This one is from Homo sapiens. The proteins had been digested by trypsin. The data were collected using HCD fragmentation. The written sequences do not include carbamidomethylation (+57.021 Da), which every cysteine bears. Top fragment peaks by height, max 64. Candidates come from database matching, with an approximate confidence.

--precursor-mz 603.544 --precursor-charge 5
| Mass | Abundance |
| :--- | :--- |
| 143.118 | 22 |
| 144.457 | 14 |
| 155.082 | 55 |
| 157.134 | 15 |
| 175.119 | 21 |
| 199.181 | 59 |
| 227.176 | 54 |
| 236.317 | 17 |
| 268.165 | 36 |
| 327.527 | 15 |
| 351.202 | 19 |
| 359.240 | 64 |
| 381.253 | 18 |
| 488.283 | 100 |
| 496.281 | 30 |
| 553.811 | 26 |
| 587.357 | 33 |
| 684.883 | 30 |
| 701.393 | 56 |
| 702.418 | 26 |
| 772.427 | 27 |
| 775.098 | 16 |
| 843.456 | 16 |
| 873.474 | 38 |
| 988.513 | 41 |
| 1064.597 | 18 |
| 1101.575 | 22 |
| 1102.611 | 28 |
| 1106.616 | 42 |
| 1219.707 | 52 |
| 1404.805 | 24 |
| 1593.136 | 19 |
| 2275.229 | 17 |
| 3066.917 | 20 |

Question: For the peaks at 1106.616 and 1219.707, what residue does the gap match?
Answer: That is a gap of 113.091, so it matches leucine or isoleucine (L/I) (residue mass 113.084).

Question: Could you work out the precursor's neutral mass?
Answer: That works out to 3012.684 Da: (m/z − 1.00728) × 5.

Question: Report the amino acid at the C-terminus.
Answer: R, that is, arginine.

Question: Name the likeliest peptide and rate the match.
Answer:
  LLLLDLSHNSLLALEPGILDTANVEALR - almost certain

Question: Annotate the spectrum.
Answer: 155.082 [internal PG] | 175.119 [y1] | 199.181 [a2] | 227.176 [b2] | 268.165 [internal PGI] | 351.202 [y6^2] | 359.240 [y3] | 488.283 [y4] | 553.811 [b10^2] | 587.357 [y5] | 684.883 [y13^2] | 701.393 [y6] | 702.418 [b13^2] | 772.427 [y7] | 873.474 [y8] | 988.513 [y9] | 1101.575 [y10] | 1106.616 [b10] | 1219.707 [b11]

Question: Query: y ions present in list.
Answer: y1, y3, y4, y5, y6, y7, y8, y9, y10 and y13.

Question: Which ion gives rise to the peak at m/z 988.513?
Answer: That's y9 at m/z 988.513, in other words the last 9 residues (DTANVEALR), charge 1+.

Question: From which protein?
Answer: Vasorin (VASN, Q6EMK4), residues 171 to 198.